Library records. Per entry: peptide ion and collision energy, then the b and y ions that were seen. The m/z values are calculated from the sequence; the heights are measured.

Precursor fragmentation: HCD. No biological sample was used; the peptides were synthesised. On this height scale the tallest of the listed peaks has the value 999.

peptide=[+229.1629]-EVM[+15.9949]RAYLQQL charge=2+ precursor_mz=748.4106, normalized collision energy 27
picco 260.160: 180 = y2
picco 359.213: 270 = b1
picco 388.219: 110 = y3
picco 458.281: 100 = b2
picco 498.263: 80 = b6^2
picco 501.303: 60 = y4
picco 554.805: 90 = b7^2
picco 605.317: 60 = b3
picco 618.834: 330 = b8^2
picco 682.863: 999 = b9^2
picco 761.418: 70 = b4
picco 995.518: 60 = b6
picco 1108.602: 60 = b7
picco 1137.609: 70 = y9
picco 1236.661: 130 = b8

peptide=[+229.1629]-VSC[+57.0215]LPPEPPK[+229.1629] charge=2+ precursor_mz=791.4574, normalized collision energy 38
picco 329.239: 240 = b1
picco 376.276: 509 = y1
picco 416.271: 200 = b2
picco 447.268: 100 = y6^2
picco 473.328: 260 = y2
picco 570.381: 999 = y3
picco 576.301: 669 = b3
picco 689.385: 420 = b4
picco 699.424: 40 = y4
picco 786.438: 30 = b5
picco 796.477: 90 = y5
picco 893.529: 300 = y6
picco 1012.534: 90 = b7

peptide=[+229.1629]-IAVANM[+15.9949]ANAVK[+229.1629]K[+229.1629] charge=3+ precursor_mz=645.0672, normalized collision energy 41
picco 343.254: 879 = b1
picco 367.270: 120 = y2^2
picco 376.276: 559 = y1
picco 414.291: 999 = b2
picco 416.805: 130 = y3^2
picco 452.323: 330 = y4^2
picco 509.345: 160 = y5^2
picco 513.360: 649 = b3
picco 544.863: 210 = y6^2
picco 584.397: 440 = b4
picco 698.440: 310 = b5
picco 710.921: 20 = y9^2
picco 733.534: 200 = y2
picco 760.455: 10 = y10^2
picco 779.463: 20 = b11^2
picco 795.974: 20 = y11^2
picco 832.602: 110 = y3
picco 845.475: 20 = b6
picco 903.639: 90 = y4
picco 916.512: 10 = b7
picco 1017.682: 90 = y5
picco 1088.719: 60 = y6

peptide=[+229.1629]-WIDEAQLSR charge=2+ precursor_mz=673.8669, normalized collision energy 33
picco 175.119: 809 = y1
picco 262.151: 130 = y2
picco 375.235: 90 = y3
picco 416.250: 699 = b1
picco 503.294: 50 = y4
picco 529.334: 250 = b2
picco 574.331: 490 = y5
picco 644.361: 989 = b3
picco 703.373: 999 = y6
picco 773.403: 400 = b4
picco 818.400: 240 = y7
picco 844.440: 230 = b5
picco 931.484: 320 = y8
picco 972.499: 300 = b6
picco 1085.583: 90 = b7
picco 1172.615: 110 = b8

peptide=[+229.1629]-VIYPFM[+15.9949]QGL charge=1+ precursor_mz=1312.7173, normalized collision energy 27
picco 329.239: 150 = b1
picco 442.323: 370 = b2
picco 464.217: 50 = y4
picco 605.386: 999 = b3
picco 611.286: 10 = y5
picco 702.439: 20 = b4
picco 708.339: 460 = y6
picco 849.507: 160 = b5
picco 871.402: 230 = y7
picco 984.486: 60 = y8
picco 996.543: 100 = b6
picco 1124.601: 110 = b7
picco 1181.623: 40 = b8